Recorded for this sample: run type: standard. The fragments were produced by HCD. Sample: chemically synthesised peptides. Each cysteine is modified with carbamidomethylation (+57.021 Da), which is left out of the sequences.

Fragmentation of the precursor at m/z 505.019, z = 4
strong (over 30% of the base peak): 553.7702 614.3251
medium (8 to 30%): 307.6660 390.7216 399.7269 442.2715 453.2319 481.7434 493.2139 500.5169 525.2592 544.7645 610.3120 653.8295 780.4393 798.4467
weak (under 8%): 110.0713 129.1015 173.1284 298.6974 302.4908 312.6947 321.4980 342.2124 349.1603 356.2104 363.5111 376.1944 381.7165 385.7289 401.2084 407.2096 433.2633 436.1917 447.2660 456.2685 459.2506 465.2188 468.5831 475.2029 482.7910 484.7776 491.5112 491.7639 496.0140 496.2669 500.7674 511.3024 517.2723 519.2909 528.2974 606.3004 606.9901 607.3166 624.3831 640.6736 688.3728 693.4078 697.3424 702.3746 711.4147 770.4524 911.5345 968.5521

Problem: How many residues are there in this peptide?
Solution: 21 residues.

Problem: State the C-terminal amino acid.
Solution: Arginine, symbol R.

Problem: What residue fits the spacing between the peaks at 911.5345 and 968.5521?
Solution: Gap: 57.0176 | Match: glycine (G) | Residue mass: 57.0215

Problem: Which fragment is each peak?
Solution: 517.2723: y5, 614.3251: y6, 307.6660: y6++, 376.1944: y7++, 453.2319: y9++, 302.4908: y9+++, 481.7434: y10++, 321.4980: y10+++, 525.2592: y11++, 553.7702: y12++, 610.3120: y13++, 407.2096: y13+++, 653.8295: y14++, 697.3424: y15++, 606.9901: y19+++, 640.6736: y20+++, 511.3024: b5, 624.3831: b6, 312.6947: b6++, 711.4147: b7, 356.2104: b7++, 798.4467: b8, 399.7269: b8++, 911.5345: b9, 456.2685: b9++, 968.5521: b10, 484.7776: b10++, 528.2974: b11++, 702.3746: b15++, 468.5831: b15+++, 544.7645: y12-H2O++, 693.4078: b7-H2O, 780.4393: b8-H2O, 390.7216: b8-H2O++, 447.2660: b9-H2O++, 519.2909: b11-H2O++, 770.4524: a8, 500.5169: precursor-H2O++++, 500.7674: precursor-NH3++++, 349.1603: internal GPGH, 110.0713: imm H

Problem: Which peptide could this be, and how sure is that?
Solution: PTRVGLSSLGSGPGHPPSGTR
P(correct): 0.99